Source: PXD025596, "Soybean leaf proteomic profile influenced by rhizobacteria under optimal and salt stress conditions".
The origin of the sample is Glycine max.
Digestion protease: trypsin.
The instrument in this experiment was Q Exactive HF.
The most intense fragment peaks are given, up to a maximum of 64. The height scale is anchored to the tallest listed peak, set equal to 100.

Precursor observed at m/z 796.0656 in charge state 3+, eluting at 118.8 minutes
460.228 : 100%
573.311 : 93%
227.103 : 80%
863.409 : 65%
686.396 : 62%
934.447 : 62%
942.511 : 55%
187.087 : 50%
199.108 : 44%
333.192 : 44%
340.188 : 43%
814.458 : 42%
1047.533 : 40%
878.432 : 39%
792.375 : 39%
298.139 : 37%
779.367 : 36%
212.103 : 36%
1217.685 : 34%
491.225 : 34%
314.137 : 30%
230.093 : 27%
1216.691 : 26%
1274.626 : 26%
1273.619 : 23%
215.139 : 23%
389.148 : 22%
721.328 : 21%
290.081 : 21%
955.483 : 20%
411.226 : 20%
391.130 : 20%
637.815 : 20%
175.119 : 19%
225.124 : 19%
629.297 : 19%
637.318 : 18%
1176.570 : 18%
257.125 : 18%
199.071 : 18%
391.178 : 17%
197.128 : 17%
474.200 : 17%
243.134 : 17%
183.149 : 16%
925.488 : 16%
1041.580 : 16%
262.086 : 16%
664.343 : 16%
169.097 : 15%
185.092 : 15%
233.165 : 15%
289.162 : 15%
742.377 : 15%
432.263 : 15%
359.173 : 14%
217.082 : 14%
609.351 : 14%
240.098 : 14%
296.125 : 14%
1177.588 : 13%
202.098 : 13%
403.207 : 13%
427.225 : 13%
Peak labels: 175.119 y1 | 289.162 y2 | 403.207 y3 | 460.228 y4 | 573.311 y5 | 686.396 y6 | 814.458 y7 | 942.511 y8 | 1041.580 y9 | 217.082 b2 | 629.297 b6 | 742.377 b7 | 955.483 b9 | 925.488 y8-NH3 | 199.071 b2-H2O | 298.139 b3-H2O | 389.148 int C(cam)EV | 391.130 int TC(cam)E
Rank 1: DTVGQQINVTC(cam)EVQQLLGNNR, probability 99%
PTMs: carbamidomethylation on C11; Monoisotopic mass: 2385.1707 Da; Precursor mass error: +1.8 ppm; Share of listed intensity explained: 33%; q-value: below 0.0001; Organism: Glycine max; Neutral mass: 2385.175 Da; Order not fixed by the main ion series: D1-T2, V3-Q6, N8-V9, T10-E12